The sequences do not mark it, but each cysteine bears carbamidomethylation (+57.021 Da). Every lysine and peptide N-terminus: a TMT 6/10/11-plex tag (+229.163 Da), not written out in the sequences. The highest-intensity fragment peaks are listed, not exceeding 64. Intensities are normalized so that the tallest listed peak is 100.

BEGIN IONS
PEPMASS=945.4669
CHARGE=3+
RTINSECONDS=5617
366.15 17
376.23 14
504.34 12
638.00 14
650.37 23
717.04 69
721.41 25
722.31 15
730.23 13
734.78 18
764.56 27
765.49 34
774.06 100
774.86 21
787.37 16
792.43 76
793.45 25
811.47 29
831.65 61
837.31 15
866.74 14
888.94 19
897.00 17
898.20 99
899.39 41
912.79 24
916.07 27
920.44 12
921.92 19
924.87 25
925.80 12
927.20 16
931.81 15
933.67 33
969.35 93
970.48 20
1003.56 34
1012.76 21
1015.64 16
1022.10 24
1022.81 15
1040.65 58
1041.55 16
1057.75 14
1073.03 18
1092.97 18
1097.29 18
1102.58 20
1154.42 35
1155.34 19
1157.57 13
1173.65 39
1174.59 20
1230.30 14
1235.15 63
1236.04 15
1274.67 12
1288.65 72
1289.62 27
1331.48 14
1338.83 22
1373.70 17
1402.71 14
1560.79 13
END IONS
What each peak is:
376.23 → y(1)
504.34 → y(3)
811.47 → y(5)
1040.65 → y(8)
1274.67 → y(10)
638.00 → y(10) 2+
717.04 → y(12) 2+
774.06 → y(13) 2+
831.65 → y(14) 2+
1022.10 → y(18) 2+
1057.75 → y(19) 2+
650.37 → b(3)
721.41 → b(4)
792.43 → b(5)
1003.56 → b(7)
1102.58 → b(8)
1173.65 → b(9)
1288.65 → b(10)
1402.71 → b(11)
1560.79 → b(13)
898.20 → b(15) 2+
933.67 → b(16) 2+
1012.76 → b(18) 2+
1230.30 → b(22) 2+
888.94 → b(15)-H2O 2+
969.35 → b(17) 2+ or y(7)
1092.97 → y(20) 2+ or b(19) 2+
722.31 → b(4) 13C
1041.55 → y(8) 13C
1174.59 → b(9) 13C
1289.62 → b(10) 13C
Likeliest peptide: YQEAAPNVAN(deam)NTGPHAASCFGAK
Estimated confidence: 85%
Other possibilities: YQEAAPNVANN(deam)TGPHAASCFGAK (10%)
These differ only in where the modification sits.
Mods: deamidation on N10
Monoisotopic mass: 2833.3859 Da
Precursor error: -2.5 ppm
Intensity explained: 61%
Backbone bonds with an ion: 14 of 22
Observed mass: 2833.379 Da

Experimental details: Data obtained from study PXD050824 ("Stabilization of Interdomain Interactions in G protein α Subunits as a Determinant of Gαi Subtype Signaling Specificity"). Sample organism: Homo sapiens. Proteins were digested with trypsin. Instrument and fragmentation method: Orbitrap Fusion, CID. Fragment tolerance: 0.5 m/z.